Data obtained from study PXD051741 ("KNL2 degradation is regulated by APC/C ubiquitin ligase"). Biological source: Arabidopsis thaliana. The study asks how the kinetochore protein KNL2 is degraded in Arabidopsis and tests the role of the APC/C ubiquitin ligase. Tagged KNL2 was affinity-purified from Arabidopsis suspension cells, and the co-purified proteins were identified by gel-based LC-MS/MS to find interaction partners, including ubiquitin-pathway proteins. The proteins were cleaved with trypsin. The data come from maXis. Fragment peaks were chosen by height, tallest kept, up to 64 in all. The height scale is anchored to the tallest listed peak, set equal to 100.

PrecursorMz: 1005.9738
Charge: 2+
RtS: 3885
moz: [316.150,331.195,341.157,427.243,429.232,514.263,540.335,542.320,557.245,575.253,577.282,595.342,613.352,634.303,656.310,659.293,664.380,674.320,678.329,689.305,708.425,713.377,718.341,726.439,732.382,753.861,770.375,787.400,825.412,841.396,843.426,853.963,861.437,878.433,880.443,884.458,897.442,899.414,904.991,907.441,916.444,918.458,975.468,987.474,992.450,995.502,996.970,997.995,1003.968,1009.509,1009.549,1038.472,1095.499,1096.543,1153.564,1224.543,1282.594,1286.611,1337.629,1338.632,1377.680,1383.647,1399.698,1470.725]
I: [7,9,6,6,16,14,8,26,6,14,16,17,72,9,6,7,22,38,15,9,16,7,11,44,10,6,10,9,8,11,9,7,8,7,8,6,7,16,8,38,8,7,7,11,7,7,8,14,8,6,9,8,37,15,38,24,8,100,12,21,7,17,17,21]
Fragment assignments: b5-H2O 557.245, b5 575.253, y5 577.282, b6-H2O 656.310, b6 674.320, y6 678.329, b7-NH3 770.375, b7 787.400, y15^2+ 841.396, y8 878.433, b8-NH3 899.414, b8 916.444, p-H2O^2+ 996.970, y9 1038.472, y10 1095.499, y11 1224.543, y12 1337.629
Sequences that fit:
1) TDIMNVLEGC(+57.02)SLTSDDLK (99%)
Calculated monoisotopic mass: 2009.9286 Da; Precursor error: +2.2 ppm; Backbone bonds with an ion: 9 of 17